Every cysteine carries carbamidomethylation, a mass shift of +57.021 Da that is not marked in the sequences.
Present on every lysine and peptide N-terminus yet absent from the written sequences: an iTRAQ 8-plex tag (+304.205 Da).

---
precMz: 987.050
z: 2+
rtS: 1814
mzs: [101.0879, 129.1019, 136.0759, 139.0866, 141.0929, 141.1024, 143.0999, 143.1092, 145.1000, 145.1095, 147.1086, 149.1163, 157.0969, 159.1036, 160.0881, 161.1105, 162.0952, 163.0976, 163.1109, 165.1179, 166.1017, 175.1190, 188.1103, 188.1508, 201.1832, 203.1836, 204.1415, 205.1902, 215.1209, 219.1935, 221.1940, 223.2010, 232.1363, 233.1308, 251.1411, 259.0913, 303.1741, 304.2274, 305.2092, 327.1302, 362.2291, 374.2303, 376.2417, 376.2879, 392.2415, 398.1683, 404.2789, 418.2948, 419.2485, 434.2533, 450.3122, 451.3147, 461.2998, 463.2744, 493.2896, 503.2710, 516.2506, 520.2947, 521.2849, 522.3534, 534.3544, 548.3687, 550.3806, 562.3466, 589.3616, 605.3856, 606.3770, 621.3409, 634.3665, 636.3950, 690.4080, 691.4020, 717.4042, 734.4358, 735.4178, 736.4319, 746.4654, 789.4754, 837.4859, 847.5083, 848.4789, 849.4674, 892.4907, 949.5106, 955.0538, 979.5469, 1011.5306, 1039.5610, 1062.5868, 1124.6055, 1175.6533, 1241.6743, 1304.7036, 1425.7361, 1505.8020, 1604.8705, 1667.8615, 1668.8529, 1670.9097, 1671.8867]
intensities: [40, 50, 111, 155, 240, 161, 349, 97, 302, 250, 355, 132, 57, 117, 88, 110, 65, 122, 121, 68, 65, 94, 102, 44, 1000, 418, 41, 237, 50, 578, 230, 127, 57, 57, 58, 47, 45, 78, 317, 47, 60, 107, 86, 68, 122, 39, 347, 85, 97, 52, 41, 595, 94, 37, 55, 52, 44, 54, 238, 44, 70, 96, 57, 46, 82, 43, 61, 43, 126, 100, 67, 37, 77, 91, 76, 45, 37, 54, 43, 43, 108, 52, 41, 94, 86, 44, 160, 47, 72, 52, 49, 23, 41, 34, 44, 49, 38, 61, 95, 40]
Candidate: VGQTVCIIEAM[Oxidation]K, 90%
Formula: C71[13C]14H149N21[15N]2O25S2
Calculated monoisotopic mass: 1972.0947 Da
Intensity explained: 19%
Cleavages seen: 10 of 11
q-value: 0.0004
Protein: Biotin carboxyl carrier protein of acetyl-CoA carboxylase (accB, B0JHV2)
Residues: 117-128
Precursor neutral mass: 1972.085 Da
Order not shown by the fragments: A10-M11
Peaks accounted for: 451.3147 (y(1)), 404.2789 (b(1)), 305.2092 (whole tag), 461.2998 (b(2)), 949.5106 (b(6)), 734.4358 (y(4)-CH4SO), 955.0538 (precursor-CH4SO++), 589.3616 (b(3)), 1062.5868 (b(7)), 534.3544 (y(2)-CH4SO), 376.2879 (a(1)), 690.4080 (b(4)), 789.4754 (b(5)), 1175.6533 (b(8)), 605.3856 (y(3)-CH4SO), 1304.7036 (b(9))

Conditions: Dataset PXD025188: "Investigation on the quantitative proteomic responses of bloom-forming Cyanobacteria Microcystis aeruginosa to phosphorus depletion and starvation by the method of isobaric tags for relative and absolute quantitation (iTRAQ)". Species of origin: Microcystis aeruginosa. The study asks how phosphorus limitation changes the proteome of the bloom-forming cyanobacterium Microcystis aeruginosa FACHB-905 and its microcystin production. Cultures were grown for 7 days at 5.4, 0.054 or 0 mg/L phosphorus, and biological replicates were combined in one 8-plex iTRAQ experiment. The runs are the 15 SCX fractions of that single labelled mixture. Sample details: strain: FACHB-905; material: cells; medium: BG-11 with varied phosphorus; time: 7 days; mixed conditions: phosphorus 5.4 mg/L (2 replicates), 0.054 mg/L (3 replicates), 0 mg/L (3 replicates); fraction: SCX fraction 5. The sample was digested using trypsin. Recorded with HCD fragmentation (instrument: Q Exactive HF).